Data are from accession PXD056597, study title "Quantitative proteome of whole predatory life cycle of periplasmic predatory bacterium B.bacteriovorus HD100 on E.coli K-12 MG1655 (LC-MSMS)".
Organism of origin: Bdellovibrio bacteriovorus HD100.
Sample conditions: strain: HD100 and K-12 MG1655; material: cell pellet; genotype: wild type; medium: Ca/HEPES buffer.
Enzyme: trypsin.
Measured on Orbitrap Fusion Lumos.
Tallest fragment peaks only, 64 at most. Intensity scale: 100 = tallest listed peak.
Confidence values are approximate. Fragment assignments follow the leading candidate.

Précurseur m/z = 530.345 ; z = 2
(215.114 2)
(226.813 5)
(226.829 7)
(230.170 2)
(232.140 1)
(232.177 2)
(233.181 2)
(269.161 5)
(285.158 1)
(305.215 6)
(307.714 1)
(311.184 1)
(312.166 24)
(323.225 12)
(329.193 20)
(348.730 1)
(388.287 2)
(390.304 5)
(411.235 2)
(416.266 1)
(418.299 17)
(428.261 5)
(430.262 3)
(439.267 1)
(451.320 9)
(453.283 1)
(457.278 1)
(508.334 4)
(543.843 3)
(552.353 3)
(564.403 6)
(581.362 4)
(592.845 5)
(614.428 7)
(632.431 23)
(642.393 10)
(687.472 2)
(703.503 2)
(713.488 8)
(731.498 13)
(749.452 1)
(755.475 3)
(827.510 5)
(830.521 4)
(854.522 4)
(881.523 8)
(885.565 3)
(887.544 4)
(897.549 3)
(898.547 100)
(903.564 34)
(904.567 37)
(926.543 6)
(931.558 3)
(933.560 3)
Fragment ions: 215.114 -> y2-NH3; 232.140 -> y2; 305.215 -> whole tag; 311.184 -> y3-H2O; 312.166 -> y3-NH3; 329.193 -> y3; 390.304 -> a1; 411.235 -> y4-NH3; 418.299 -> b1; 428.261 -> y4; 632.431 -> b3; 642.393 -> y6; 703.503 -> a4; 713.488 -> b4-H2O; 731.498 -> b4; 885.565 -> b6
Leading candidate: (tmtpro)-LLTVPGR, high
Modified residues: a TMTpro tag on the N-terminus | Theoretical neutral mass: 1058.6773 Da | Source protein: UDP-N-acetylmuramoyl-tripeptide--D-alanyl-D-alanine ligase (murF, Q6MIF5) | Position in protein: 360-366 | Species: Bdellovibrio bacteriovorus | Order not fixed by the main ion series: L2-T3